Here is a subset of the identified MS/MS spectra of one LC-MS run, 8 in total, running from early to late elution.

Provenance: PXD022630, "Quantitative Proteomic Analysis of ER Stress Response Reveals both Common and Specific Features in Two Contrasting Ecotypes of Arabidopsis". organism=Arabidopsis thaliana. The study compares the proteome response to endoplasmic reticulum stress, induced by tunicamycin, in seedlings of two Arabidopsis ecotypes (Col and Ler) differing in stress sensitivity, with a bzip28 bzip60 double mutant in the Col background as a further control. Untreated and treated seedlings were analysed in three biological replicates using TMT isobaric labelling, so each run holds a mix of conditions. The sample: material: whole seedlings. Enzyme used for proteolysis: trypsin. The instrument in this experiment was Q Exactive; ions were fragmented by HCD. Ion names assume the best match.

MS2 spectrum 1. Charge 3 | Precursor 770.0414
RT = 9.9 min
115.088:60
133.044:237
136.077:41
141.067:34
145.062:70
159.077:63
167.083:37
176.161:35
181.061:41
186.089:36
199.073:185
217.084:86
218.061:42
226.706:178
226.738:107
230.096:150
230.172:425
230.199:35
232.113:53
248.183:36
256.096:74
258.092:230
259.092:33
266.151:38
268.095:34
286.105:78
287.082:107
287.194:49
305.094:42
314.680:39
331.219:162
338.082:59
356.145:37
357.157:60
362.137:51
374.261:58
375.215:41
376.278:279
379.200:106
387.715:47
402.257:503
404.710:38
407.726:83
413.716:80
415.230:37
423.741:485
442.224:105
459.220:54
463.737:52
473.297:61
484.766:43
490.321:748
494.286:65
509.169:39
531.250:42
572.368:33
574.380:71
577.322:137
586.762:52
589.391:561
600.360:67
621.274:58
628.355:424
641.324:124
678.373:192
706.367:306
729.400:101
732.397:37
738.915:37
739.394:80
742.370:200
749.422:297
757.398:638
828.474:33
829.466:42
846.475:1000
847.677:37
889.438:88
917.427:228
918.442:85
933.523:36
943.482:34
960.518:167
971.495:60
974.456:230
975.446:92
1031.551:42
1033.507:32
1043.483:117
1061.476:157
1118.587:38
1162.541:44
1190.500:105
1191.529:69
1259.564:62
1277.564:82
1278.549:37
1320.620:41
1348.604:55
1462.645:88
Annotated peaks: C(cam) immonium (133.044), internal SA-H2O (141.067), internal GS (145.062), internal SA (159.077), internal AN (186.089), internal SE-H2O (199.073), internal SE (217.084), internal C(+57.02)G (218.061), internal PC(+57.02)-CO (230.096), intact tag (230.172), internal PC(+57.02) (258.092), internal EE (259.092), internal C(+57.02)GS-H2O (287.082), internal C(+57.02)GS (305.094), b1 (331.219), internal PEE (356.145), internal PC(+57.02)V (357.157), a2 (374.261), y4++ (375.215), y1 (376.278), b2 (402.257), y5-NH3++ (415.230), y5++ (423.741), y2-NH3 (473.297), y2 (490.321), y3-NH3 (572.368), y3 (589.391), a4 (600.360), b4 (628.355), a5 (729.400), y4-NH3 (732.397), b5-H2O (739.394), y4 (749.422), b5 (757.398), y5 (846.475), a6 (889.438), b6 (917.427), b6 M+1 (918.442), y6-NH3 (943.482), y6 (960.518), b7 (974.456), b7 M+1 (975.446), y7 (1031.551), b8-H2O (1043.483), b8 (1061.476), y8 (1118.587), b10 (1277.564), b10 M+1 (1278.549), b11 (1348.604), b12 (1462.645)
Possible sequences:
- (+229.16)-TAPEEC(+57.02)GSESANPC(+57.02)VNK(+229.16) 0.99
Modifications: a TMT 6/10/11-plex tag on the N-terminus, carbamidomethylation on C6, carbamidomethylation on C14 and a TMT 6/10/11-plex tag on K17
Peptide ends: one end was not made by the enzyme

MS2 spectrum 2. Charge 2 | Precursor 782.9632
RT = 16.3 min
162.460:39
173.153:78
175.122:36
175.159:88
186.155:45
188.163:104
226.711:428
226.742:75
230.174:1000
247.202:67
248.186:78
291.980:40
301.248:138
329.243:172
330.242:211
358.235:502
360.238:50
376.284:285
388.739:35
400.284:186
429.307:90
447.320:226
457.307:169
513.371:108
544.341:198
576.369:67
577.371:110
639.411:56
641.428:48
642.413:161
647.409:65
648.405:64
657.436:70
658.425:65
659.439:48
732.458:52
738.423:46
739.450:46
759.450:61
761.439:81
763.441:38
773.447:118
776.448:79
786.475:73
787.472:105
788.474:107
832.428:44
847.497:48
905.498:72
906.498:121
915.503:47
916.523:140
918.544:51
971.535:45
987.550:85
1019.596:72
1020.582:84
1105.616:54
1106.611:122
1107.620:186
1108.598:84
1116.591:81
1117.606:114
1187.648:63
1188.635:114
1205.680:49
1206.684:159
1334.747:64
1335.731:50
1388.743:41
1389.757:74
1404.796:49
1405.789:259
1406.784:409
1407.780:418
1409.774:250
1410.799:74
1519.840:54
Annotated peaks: intact tag (230.174), a1 (330.242), b1 (358.235), y1 (376.284), a2 (429.307), y2 (447.320), b2 (457.307), b3 (544.341), y3 (576.369), y3 M+1 (577.371), b4-H2O (639.411), y4 (647.409), y4 M+1 (648.405), b4 (657.436), y5 (776.448), b5 (786.475), b5 M+1 (787.472), b5 M+2 (788.474), y6 (905.498), y6 M+1 (906.498), y8 (1105.616), y8 M+1 (1106.611), y8 M+2 (1107.620), y9-NH3 (1187.648), y9-NH3 M+1 (1188.635)
Possible sequences:
- (+229.16)-QVSIEEAEAK(+229.16) with an M+3 precursor 0.99
Modifications: a TMT 6/10/11-plex tag on the N-terminus and a TMT 6/10/11-plex tag on K10

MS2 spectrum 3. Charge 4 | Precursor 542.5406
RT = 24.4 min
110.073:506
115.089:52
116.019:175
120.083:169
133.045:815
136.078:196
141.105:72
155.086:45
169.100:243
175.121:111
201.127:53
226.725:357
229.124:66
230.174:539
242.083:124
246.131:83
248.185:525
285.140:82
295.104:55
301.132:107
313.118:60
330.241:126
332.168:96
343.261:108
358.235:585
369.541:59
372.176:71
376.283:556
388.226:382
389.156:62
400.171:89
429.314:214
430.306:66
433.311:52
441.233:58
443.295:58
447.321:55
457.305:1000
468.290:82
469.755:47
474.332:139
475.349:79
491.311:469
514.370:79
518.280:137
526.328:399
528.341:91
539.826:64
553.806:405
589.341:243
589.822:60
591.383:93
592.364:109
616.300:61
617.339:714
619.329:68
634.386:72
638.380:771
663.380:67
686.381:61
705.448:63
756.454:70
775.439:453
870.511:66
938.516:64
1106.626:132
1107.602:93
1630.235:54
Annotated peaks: H immonium (110.073), F immonium (120.083), C(cam) immonium (133.045), Y immonium (136.078), internal AP-CO (141.105), internal AP (169.100), internal LD-CO (201.127), internal LD (229.124), intact tag (230.174), internal HF (285.140), internal YH (301.132), a2 (330.241), internal PAY (332.168), b2 (358.235), y7+++ (369.541), internal AYH (372.176), y1 (376.283), y4++ (388.226), internal C(+57.02)LD (389.156), internal HFD (400.171), a3 (429.314), y10+++ (441.233), b3 (457.305), y5++ (469.755), y2 (491.311), y7++ (553.806), a4 (589.341), internal PAYHF (616.300), b4 (617.339), y3 (638.380), y4 (775.439), y5 (938.516)
Possible sequences:
- (+229.16)-GAVC(+57.02)LDGSAPAYHFDK(+229.16) with an M+1 precursor 0.99
Modifications: a TMT 6/10/11-plex tag on the N-terminus, carbamidomethylation on C4 and a TMT 6/10/11-plex tag on K16

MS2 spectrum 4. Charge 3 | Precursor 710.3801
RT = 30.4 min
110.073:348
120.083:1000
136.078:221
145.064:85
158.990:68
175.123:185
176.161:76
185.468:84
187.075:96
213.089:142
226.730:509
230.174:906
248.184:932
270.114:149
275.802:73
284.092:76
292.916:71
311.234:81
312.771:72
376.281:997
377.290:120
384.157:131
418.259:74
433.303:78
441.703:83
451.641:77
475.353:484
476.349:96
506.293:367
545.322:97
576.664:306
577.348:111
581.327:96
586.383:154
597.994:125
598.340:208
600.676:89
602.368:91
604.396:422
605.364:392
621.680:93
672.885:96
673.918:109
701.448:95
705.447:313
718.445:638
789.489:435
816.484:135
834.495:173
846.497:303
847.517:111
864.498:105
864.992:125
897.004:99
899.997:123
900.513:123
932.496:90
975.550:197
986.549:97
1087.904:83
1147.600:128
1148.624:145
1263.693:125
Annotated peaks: F immonium (120.083), internal GE (187.075), intact tag (230.174), y1 (376.281), y1 M+1 (377.290), y2 (475.353), y2 M+1 (476.349), b2 (506.293), y3-H2O (586.383), y3 (604.396), b3 (605.364), y4 (705.447), b4 (718.445), b5 (789.489), y5-H2O (816.484), y5 (834.495), b6 (846.497), b7 (975.550), b9 (1147.600)
Possible sequences:
- (+229.16)-FEVLAGEN(+0.98)GM(+15.99)ETEVK(+229.16) with an M+1 precursor 0.90
Modifications: a TMT 6/10/11-plex tag on the N-terminus, deamidation on N8, oxidation on M10 and a TMT 6/10/11-plex tag on K15

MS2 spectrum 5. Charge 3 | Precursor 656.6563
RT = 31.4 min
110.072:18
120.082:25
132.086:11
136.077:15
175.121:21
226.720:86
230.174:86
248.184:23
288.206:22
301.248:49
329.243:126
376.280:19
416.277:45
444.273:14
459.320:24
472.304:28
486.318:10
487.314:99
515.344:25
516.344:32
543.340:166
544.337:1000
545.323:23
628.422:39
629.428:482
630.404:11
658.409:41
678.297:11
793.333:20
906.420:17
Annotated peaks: y1 (175.121), intact tag (230.174), y2 (288.206), a1 (301.248), b1 (329.243), a2 (416.277), b2 (444.273), b3 (545.323), b4 (658.409), y5 (678.297), y6 (793.333), y7 (906.420)
Possible sequences:
- (+229.16)-VDTLMSGEIDC(+57.02)DDLR 0.99
Modifications: a TMT 6/10/11-plex tag on the N-terminus and carbamidomethylation on C11

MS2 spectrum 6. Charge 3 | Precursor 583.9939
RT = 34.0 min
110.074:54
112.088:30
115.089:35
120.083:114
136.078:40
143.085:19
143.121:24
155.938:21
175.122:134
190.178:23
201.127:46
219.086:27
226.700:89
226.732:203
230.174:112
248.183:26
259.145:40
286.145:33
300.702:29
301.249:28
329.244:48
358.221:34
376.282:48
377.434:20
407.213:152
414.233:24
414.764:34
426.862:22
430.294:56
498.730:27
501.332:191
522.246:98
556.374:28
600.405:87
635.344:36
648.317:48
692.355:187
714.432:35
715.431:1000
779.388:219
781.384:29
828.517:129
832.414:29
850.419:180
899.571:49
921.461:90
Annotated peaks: R-NH3 immonium (112.088), internal AA-CO (115.089), internal AA (143.085), y1 (175.122), intact tag (230.174), y2-NH3 (259.145), internal AVD (286.145), a1 (301.249), b1 (329.244), y3 (407.213), b2 (430.294), b3 (501.332), y4 (522.246), b4 (600.405), y6 (692.355), b5 (715.431), y7 (779.388), b6 (828.517), y8-H2O (832.414), y8 (850.419), y9 (921.461)
Possible sequences:
- (+229.16)-VTAVDLAASGIDMTR with an M+1 precursor 0.99
Modifications: a TMT 6/10/11-plex tag on the N-terminus

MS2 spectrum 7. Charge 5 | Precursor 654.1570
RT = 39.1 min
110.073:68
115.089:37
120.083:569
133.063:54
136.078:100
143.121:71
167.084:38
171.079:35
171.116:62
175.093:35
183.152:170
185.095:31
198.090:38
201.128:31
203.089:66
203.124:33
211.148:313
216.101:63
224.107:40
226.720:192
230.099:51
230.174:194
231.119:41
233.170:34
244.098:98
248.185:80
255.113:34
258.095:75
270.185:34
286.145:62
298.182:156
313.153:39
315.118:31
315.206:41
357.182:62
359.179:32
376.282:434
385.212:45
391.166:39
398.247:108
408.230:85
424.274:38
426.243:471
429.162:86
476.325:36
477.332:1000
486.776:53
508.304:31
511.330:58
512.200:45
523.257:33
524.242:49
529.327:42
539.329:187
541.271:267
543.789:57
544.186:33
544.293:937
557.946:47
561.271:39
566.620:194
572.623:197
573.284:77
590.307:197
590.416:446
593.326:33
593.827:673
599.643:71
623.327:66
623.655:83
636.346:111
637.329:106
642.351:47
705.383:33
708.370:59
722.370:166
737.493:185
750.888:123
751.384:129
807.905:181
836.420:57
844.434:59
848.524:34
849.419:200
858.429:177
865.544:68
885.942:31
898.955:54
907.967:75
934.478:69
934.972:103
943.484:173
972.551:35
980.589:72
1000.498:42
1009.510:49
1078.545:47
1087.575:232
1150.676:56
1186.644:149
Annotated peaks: F immonium (120.083), internal VA-CO (143.121), internal VA (171.116), internal AM-CO (175.093), internal NT-H2O (198.090), internal TV (201.128), internal AM (203.089), internal MV-CO (203.124), internal NT (216.101), internal PC(+57.02)-CO (230.099), intact tag (230.174), internal MV (231.119), internal DQ (244.098), internal PC(+57.02) (258.095), internal VGL (270.185), internal GLD (286.145), internal PC(+57.02)G (315.118), internal LDQ (357.182), internal AMVG (359.179), y1 (376.282), internal VGLD (385.212), internal DQF (391.166), y5-H2O++ (424.274), internal PC(+57.02)GN (429.162), y2 (477.332), b6++ (486.776), b7++ (544.293), y3 (590.416), b8++ (593.827), b9++ (642.351), b10++ (722.370), y4 (737.493), b11++ (750.888), b11++ M+1 (751.384), b12++ (807.905), y5-NH3 (848.524), b13-H2O++ (849.419), b13++ (858.429), y5 (865.544), b14-H2O++ (898.955), b14++ (907.967), b15-H2O++ (934.478), b15-NH3++ (934.972), b15++ (943.484), b6 (972.551), y6 (980.589), b16-NH3++ (1000.498), b18-NH3++ (1078.545), b7 (1087.575), y8 (1150.676), b8 (1186.644)
Possible sequences:
- (+229.16)-RQETVEDVPC(+57.02)GNTVAMVGLDQFITK(+229.16) with an M+1 precursor 0.99
Modifications: a TMT 6/10/11-plex tag on the N-terminus, carbamidomethylation on C10 and a TMT 6/10/11-plex tag on K25

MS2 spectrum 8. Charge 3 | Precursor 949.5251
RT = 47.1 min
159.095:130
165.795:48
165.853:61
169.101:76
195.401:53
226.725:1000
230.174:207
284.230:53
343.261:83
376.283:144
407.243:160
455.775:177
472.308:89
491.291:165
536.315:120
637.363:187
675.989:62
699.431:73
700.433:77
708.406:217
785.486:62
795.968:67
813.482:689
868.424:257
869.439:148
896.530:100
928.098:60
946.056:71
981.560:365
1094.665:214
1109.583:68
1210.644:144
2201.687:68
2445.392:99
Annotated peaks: W immonium (159.095), internal PA (169.101), intact tag (230.174), b1 (343.261), y1 (376.283), b2 (472.308), y2 (536.315), y3 (637.363), b4 (699.431), b4 M+1 (700.433), y4 (708.406), a5 (785.486), b5 (813.482), y5 (868.424), y5 M+1 (869.439), b7 (981.560), b8 (1094.665), y7 (1109.583), y8 (1210.644)
Possible sequences:
- (+229.16)-IELNNPALLAGNWTQLC(+57.02)ATC(+57.02)K(+229.16) with an M+1 precursor 0.95
Modifications: a TMT 6/10/11-plex tag on the N-terminus, carbamidomethylation on C17, carbamidomethylation on C20 and a TMT 6/10/11-plex tag on K21